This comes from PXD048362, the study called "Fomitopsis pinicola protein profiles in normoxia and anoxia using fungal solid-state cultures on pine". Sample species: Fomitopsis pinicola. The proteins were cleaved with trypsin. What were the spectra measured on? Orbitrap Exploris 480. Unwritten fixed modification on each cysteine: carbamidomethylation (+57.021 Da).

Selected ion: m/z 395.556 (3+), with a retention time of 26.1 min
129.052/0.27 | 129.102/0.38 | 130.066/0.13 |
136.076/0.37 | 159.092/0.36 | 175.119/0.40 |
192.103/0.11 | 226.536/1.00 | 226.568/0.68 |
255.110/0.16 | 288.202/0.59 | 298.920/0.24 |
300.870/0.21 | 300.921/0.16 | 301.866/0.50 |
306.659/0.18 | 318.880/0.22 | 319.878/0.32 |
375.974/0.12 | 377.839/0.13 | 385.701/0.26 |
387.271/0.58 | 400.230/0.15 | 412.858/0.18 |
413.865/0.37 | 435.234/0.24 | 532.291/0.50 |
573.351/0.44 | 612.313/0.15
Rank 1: DRKPDWVIR
Probability correct: 0.99
Modifications: none
Molecular formula: C53H85N17O14
Intensity explained: 33%
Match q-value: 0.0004
Observed mass: 1183.646 Da
Interpreted peaks:
  159.092 imm(W)
  175.119 y1
  192.103 b3-17^2
  255.110 b2-17
  288.202 y2
  306.659 b5^2
  387.271 y3
  400.230 b3
  573.351 y4
  612.313 b5